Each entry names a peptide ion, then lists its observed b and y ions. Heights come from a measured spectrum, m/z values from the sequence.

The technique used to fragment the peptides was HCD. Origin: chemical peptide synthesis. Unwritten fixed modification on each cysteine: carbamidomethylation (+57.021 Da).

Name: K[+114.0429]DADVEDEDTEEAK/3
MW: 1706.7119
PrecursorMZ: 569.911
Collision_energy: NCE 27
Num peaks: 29
147.113 7 y1
218.150 13 y2
272.622 2 b4^2+
289.145 3 y5^2+
322.156 2 b5^2+
346.659 2 y6^2+
347.193 11 y3
358.172 9 b2
386.677 7 b6^2+
411.180 2 y7^2+
429.209 7 b3
444.191 6 b7^2+
468.693 7 y8^2+
476.235 16 y4
508.712 2 b8^2+
533.215 1 y9^2+
544.236 64 b4
566.225 1 b9^2+
577.283 38 y5
616.749 3 b10^2+
643.305 100 b5
692.310 76 y6
772.347 33 b6
821.352 28 y7
887.374 24 b7
936.379 62 y8
1016.417 2 b8
1065.422 9 y9
1131.444 2 b9

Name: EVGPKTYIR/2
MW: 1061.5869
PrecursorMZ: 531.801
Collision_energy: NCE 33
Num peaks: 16
175.119 31 y1
229.118 7 b2
286.140 2 b3
288.203 5 y2
340.708 4 y5^2+
389.235 29 y6^2+
417.745 100 y7^2+
451.266 18 y3
467.279 36 y8^2+
552.314 56 y4
680.409 25 y5
775.398 2 b7
777.462 23 y6
834.483 71 y7
888.483 3 b8
933.552 2 y8

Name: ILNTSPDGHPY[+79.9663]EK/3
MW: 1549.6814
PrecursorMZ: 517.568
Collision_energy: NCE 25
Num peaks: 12
147.113 10 y1
227.175 24 b2
405.663 3 y6^2+
511.703 25 y8^2+
555.219 26 y9^2+
605.742 29 y10^2+
616.238 20 y4
662.764 100 y11^2+
719.306 29 y12^2+
810.318 10 y6
1022.398 25 y8
1109.430 5 y9

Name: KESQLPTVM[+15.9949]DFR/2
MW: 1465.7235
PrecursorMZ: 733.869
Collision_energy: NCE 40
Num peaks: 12
175.119 18 y1
258.145 11 b2
322.187 100 y2
345.177 4 b3
437.214 5 y3
441.213 1 y7^2+
473.235 2 b4
586.320 5 b5
683.318 1 y5
784.366 2 y6
881.419 16 y7
994.503 2 y8

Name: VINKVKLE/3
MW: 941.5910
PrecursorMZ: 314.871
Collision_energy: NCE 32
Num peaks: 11
148.060 70 y1
213.160 8 b2
261.145 39 y2
308.705 14 y5^2+
365.727 38 y6^2+
389.239 100 y3
422.269 6 y7^2+
455.298 20 b4
488.308 60 y4
616.403 50 y5
730.446 36 y6

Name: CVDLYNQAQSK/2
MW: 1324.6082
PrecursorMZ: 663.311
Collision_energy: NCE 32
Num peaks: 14
147.113 7 y1
234.145 23 y2
260.106 50 b2
362.203 18 y3
375.133 100 b3
433.241 32 y4
488.217 10 b4
561.299 13 y5
651.281 3 b5
675.342 45 y6
838.405 61 y7
951.489 25 y8
1066.516 87 y9
1165.585 4 y10

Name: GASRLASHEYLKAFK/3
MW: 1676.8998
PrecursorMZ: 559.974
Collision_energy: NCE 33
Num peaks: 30
129.066 4 b2
147.113 59 y1
294.181 27 y2
365.218 23 y3
372.199 6 b4
385.234 8 y6^2+
390.709 59 b8^2+
449.755 3 y7^2+
455.230 100 b9^2+
485.283 3 b5
493.313 15 y4
518.285 15 y8^2+
536.762 62 b10^2+
556.320 17 b6
561.801 5 y9^2+
593.304 25 b11^2+
597.319 3 y10^2+
606.397 15 y5
643.352 55 b7
653.861 3 y11^2+
657.352 19 b12^2+
692.870 45 b13^2+
766.404 23 b14^2+
769.461 38 y6
775.428 18 y13^2+
780.411 17 b8
898.503 27 y7
909.454 12 b9
1072.517 5 b10
1185.601 5 b11

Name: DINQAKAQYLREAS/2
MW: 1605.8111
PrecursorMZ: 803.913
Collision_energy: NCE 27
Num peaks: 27
177.087 2 y2
229.118 22 b2
343.161 27 b3
462.231 28 y4
471.220 33 b4
533.288 9 y9^2+
542.257 45 b5
568.807 8 y10^2+
575.315 21 y5
632.836 18 y11^2+
651.352 27 b11^2+
670.352 4 b6
689.857 90 y12^2+
715.873 33 b12^2+
738.378 37 y6
741.389 20 b7
746.399 48 y13^2+
751.392 86 b13^2+
866.437 42 y7
869.448 11 b8
937.474 100 y8
1032.511 6 b9
1065.569 55 y9
1136.606 39 y10
1145.595 4 b10
1264.664 7 y11
1378.707 3 y12

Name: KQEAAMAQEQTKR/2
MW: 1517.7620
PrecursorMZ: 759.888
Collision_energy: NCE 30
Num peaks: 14
175.119 17 y1
257.161 23 b2
404.262 24 y3
528.278 25 b5
631.812 25 y11^2+
659.318 28 b6
695.841 55 y12^2+
789.421 43 y6
860.458 71 y7
991.499 66 y8
1062.536 67 y9
1133.573 56 y10
1262.616 100 y11
1344.658 24 b12